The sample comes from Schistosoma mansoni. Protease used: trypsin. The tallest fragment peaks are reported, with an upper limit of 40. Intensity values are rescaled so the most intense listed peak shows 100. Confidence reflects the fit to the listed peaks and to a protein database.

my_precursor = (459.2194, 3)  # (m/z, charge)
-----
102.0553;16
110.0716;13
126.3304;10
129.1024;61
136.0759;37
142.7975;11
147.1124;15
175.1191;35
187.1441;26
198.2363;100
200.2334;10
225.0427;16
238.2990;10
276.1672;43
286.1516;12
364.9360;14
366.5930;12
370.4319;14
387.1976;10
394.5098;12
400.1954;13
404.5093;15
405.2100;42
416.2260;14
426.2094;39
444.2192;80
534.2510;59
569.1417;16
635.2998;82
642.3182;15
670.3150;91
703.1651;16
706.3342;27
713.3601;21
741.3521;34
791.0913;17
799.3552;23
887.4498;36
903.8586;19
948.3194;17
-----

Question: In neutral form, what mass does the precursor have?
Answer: By the relation M = (m/z − 1.00728) × 3, M is 1374.636 Da.

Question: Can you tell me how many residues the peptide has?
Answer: 12 residues.

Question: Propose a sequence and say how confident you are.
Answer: ERGTPEATEETR [near certain]

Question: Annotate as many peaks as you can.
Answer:
* 102.0553 = a1
* 175.1191 = y1
* 276.1672 = y2
* 286.1516 = b2
* 387.1976 = y3-H2O
* 405.2100 = y3
* 416.2260 = a4
* 426.2094 = b4-H2O
* 444.2192 = b4
* 534.2510 = y4
* 635.2998 = y5
* 642.3182 = a6
* 670.3150 = b6
* 706.3342 = y6
* 713.3601 = a7
* 741.3521 = b7

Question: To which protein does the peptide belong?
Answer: Enoyl-[acyl-carrier-protein] reductase, mitochondrial (A0A5K4FAG4), residues 196 to 207; it is shared, with other genes numbering 1.